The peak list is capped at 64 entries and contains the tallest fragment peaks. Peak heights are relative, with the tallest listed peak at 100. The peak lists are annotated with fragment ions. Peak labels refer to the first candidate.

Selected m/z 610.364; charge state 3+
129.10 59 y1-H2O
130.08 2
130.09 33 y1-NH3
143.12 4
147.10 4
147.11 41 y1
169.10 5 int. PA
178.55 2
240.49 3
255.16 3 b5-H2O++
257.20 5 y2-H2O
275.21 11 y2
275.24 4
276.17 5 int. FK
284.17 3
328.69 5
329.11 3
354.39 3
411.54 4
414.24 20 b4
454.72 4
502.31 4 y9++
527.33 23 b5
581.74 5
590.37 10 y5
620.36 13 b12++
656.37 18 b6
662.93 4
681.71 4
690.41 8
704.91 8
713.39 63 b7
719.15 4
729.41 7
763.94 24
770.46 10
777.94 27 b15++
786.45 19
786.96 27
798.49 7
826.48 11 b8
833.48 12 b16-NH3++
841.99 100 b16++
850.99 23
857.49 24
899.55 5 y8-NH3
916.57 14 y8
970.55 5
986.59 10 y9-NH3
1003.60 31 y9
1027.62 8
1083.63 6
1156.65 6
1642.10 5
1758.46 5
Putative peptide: RGVTLEGISGLRPAFKK, 0.99
Modified residues: none
Elemental formula: C82H141N25O22
Monoisotopic mass: 1828.0683 Da
Bond coverage: 9 of 16
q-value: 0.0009
Protein match: Acetyl-CoA acetyltransferase (HMP0721_1667, E6MHW2)
Protein positions: 227-243
Species: Pseudoramibacter alactolyticus
Measured neutral mass: 1828.070 Da
Order taken from the database: R1-T4, G10-R12, P13-F15

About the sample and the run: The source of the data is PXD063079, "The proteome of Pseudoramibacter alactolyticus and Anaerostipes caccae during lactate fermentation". Species listed for the study: Anaerostipes caccae and Pseudoramibacter alactolyticus. The sample: material: cells; time: mid-exponential phase. Enzyme: trypsin. The instrument was Q Exactive, and the fragmentation method was HCD.